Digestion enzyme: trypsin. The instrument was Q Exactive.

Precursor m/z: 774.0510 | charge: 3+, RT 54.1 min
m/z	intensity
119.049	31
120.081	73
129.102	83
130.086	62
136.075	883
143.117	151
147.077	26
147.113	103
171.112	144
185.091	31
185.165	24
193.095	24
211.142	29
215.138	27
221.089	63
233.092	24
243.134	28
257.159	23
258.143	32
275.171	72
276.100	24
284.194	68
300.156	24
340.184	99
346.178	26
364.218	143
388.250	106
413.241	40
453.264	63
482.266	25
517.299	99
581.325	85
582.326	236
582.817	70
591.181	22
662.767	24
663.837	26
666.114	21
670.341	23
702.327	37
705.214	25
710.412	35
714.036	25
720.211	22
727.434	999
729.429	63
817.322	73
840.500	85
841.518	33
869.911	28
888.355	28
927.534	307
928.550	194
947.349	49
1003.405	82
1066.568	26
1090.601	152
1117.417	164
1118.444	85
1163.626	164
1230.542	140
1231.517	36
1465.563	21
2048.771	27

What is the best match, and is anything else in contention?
{"AVIEC[Carbamidomethyl]EDADNLYSIPLELQK": "99%"}

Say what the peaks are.
y1-H2O (129.102), y1-NH3 (130.086), imm. Y (136.075), a2 (143.117), y1 (147.113), b2 (171.112), internal IP (211.142), internal IE-CO (215.138), internal IE (243.134), y2-H2O (257.159), y2-NH3 (258.143), y2 (275.171), b3 (284.194), internal PLE (340.184), y6^2 (364.218), y3 (388.250), b4 (413.241), y4 (517.299), internal PLELQ (581.325), y6-NH3 (710.412), y6 (727.434), y8 (927.534), b9 (1003.405), y9 (1090.601), b11 (1230.542)

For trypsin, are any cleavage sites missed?
There are none.

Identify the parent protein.
CTP synthase (pyrG, P13242), residues 235 to 254.

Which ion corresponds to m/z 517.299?
Peak at m/z 517.299, assigned y4: the last 4 residues (ELQK), charge 1+.